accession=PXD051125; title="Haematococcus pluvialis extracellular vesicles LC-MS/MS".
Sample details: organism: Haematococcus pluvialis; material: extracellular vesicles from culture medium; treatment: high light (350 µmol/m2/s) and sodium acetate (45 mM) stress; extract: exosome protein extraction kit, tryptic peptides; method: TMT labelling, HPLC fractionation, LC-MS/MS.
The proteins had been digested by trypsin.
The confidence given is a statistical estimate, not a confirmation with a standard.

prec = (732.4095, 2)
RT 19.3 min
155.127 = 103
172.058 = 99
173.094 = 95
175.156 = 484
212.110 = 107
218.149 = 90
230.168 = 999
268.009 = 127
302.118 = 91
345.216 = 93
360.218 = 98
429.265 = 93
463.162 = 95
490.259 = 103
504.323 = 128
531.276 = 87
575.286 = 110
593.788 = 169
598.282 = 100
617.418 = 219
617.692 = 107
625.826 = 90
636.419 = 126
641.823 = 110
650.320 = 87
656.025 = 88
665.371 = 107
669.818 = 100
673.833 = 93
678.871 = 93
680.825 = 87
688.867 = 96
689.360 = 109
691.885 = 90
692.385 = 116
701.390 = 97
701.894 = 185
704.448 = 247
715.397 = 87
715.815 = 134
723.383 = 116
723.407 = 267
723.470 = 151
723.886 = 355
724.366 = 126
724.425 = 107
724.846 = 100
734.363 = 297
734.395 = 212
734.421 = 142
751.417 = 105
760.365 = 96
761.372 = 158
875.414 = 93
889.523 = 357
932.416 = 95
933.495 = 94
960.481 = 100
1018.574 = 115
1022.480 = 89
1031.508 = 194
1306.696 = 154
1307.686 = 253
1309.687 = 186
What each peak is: y4 = 617.418; y5 +S = 704.448; y8 +GGA = 889.523; y9 +E = 1018.574; b3 +[TMT6plex]-ESE = 575.286; b6 +GGA = 760.365; b8 +SL = 960.481; b9 +A = 1031.508; parent-H2O^2 = 723.407; parent-NH3^2 = 723.886; whole tag = 230.168
Peptide call: [TMT6plex]-ESEGGASLAGK[TMT6plex]
P(correct): 99%
Modified residues: a TMT 6/10/11-plex tag on the N-terminus and a TMT 6/10/11-plex tag on K11
Elemental formula: C56[13C]8H108N14[15N]2O22
Monoisotopic mass: 1462.8033 Da
Precursor mass error: +0.8 ppm
Intensity explained: 32%
Bond coverage: 6 of 10
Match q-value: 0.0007